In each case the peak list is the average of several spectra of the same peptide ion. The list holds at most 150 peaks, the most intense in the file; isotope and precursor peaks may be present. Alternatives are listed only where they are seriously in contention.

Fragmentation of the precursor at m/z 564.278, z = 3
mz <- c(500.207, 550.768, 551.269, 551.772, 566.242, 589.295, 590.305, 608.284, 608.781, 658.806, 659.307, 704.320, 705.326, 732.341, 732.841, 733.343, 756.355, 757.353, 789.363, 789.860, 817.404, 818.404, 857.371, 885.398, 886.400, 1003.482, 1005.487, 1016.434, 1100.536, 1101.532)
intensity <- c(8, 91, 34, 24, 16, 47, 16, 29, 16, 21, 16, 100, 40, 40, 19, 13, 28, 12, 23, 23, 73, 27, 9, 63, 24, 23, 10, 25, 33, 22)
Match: LNFTDPWIDGDNKR (prob. 99%)
Formula: C75H111N21O24
Calculated mass: 1689.8111 Da
Cleavages seen: 9 of 13
Assigned peaks: int(TDPW) 500.207, y9^2 550.768, y9^2 isotope 551.269, y9^2 2nd isotope 551.772, y5 589.295, y5 isotope 590.305, y10^2 608.284, y10^2 isotope 608.781, y11^2 658.806, y11^2 isotope 659.307, y6 704.320, y6 isotope 705.326, y12^2 732.341, y12^2 isotope 732.841, y12^2 2nd isotope 733.343, y13^2 789.363, y13^2 isotope 789.860, y7 817.404, y7 isotope 818.404, b7-NH3 857.371, y8 1003.482, y9 1100.536, y9 isotope 1101.532

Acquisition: Source species: Zea mays. The technique used to fragment the peptides was CID.